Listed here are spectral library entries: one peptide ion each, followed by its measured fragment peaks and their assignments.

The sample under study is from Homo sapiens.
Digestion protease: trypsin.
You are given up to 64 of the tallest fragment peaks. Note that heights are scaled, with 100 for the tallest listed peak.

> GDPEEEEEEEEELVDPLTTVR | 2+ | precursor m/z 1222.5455
[311.109, 5%]
[375.231, 13%] (y3)
[399.147, 4%] (b4)
[417.173, 5%]
[443.994, 4%]
[462.534, 5%]
[476.282, 6%] (y4)
[478.284, 5%]
[584.400, 4%]
[611.280, 5%]
[657.226, 12%] (b6)
[658.244, 8%]
[675.080, 4%]
[686.419, 58%] (y6)
[688.411, 4%]
[726.091, 5%]
[735.421, 4%]
[743.271, 7%] (int PEEEEE)
[776.264, 5%]
[783.802, 5%]
[801.448, 100%] (y7)
[802.487, 4%]
[805.658, 4%]
[852.392, 6%]
[880.244, 5%]
[900.523, 5%] (y8)
[901.514, 11%]
[905.640, 5%]
[916.486, 4%]
[928.054, 4%]
[957.520, 4%]
[970.460, 4%]
[1013.576, 4%]
[1013.605, 15%] (y9)
[1023.973, 6%]
[1024.503, 5%]
[1026.023, 6%]
[1030.981, 5%]
[1044.369, 8%] (b9)
[1045.390, 4%]
[1056.968, 5%]
[1064.463, 8%]
[1073.013, 5%]
[1084.993, 5%]
[1128.133, 5%]
[1136.524, 24%] (y19++)
[1140.005, 4%]
[1142.626, 4%] (y10)
[1143.639, 8%]
[1165.051, 4%]
[1181.015, 6%]
[1213.541, 10%] (p-H2O++)
[1214.551, 11%]
[1227.072, 4%]
[1303.465, 9%]
[1385.707, 4%]
[1401.717, 5%]
[1431.478, 5%] (b12)
[1545.578, 6%]
[1546.610, 4%]
[1626.899, 4%]
[1643.625, 10%]
[1643.656, 4%] (b14)
[1643.678, 7%]
Conf.: 0.99